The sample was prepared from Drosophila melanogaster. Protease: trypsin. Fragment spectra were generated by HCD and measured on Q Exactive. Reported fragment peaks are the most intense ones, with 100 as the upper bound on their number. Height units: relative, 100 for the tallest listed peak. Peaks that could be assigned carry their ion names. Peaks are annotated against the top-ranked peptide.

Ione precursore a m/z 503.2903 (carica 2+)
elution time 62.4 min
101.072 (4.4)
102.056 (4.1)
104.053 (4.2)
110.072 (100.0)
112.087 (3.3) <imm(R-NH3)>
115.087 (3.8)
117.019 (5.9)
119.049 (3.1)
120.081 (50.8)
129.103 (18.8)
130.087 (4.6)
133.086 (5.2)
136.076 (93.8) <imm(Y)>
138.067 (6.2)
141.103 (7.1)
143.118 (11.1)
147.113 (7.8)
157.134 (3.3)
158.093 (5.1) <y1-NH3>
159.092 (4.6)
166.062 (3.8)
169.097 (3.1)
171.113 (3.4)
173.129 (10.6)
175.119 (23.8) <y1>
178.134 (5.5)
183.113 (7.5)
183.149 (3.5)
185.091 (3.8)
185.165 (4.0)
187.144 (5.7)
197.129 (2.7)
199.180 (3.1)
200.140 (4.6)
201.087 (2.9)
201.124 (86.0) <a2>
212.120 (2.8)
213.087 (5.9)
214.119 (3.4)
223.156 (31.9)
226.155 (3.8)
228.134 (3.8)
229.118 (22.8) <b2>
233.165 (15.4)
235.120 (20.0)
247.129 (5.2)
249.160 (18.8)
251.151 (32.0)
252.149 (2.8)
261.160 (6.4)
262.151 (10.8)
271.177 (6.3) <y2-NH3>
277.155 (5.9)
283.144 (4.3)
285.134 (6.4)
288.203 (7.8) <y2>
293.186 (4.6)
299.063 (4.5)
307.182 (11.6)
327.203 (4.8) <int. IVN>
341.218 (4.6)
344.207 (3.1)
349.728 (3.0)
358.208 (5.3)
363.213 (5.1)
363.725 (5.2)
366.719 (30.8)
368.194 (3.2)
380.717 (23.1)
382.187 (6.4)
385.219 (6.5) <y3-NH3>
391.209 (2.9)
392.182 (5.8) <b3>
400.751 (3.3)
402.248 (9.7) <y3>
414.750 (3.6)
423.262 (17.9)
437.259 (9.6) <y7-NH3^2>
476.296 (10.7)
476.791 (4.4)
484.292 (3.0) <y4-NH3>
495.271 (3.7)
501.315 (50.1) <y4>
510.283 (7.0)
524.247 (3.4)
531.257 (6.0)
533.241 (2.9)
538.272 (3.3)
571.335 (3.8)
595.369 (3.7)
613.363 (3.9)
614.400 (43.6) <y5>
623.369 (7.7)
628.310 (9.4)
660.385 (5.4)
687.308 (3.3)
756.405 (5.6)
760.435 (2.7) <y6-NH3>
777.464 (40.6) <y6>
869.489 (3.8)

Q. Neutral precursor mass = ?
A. 1004.566 Da. Working: subtract the proton mass 1.00728 from the m/z, then multiply by 2.

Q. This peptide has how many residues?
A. Peptide length = 8 residues.

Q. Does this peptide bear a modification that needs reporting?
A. Modifications to report: none.

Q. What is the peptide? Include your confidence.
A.
1. DLYIVNLR (0.99)

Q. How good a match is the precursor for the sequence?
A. The theoretical m/z is 503.2900, which gives an error of +0.6 ppm.

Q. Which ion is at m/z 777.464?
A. The signal at m/z 777.464 is annotated y6: the last 6 residues (YIVNLR), charge 1+.

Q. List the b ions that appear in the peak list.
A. b2 and b3.